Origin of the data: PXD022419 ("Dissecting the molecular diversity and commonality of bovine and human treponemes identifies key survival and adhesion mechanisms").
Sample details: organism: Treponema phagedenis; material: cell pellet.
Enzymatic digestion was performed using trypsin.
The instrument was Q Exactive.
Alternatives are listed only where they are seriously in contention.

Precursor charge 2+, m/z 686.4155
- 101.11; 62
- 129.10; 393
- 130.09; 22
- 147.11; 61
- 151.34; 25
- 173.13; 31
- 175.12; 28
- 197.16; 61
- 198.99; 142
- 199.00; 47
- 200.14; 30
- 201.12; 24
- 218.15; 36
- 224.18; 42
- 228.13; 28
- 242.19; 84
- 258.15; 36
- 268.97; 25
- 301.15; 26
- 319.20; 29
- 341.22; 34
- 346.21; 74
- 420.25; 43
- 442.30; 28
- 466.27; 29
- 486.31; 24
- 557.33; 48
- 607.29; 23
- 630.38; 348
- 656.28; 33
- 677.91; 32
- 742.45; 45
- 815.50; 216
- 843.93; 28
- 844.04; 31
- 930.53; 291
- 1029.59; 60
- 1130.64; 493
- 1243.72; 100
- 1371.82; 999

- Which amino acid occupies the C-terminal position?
  Lysine, written K.

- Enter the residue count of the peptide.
  The peptide has 13 residues.

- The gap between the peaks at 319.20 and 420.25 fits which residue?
  The spacing comes out at 101.05. That corresponds to threonine (T), residue mass 101.05.

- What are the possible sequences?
  KLTVDGKPITTAK
Reliability: near certain, 99%

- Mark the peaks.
  147.11 y1, 218.15 y2, 319.20 y3, 420.25 y4, 630.38 y6, 815.50 y8, 930.53 y9, 1029.59 y10, 1130.64 y11, 1243.72 y12, 242.19 b2, 442.30 b4, 557.33 b5, 742.45 b7, 129.10 y1-H2O, 130.09 y1-NH3, 200.14 y2-H2O, 201.12 y2-NH3, 224.18 b2-H2O, 101.11 a1, 1371.82 precursor, 301.15 int(DGK)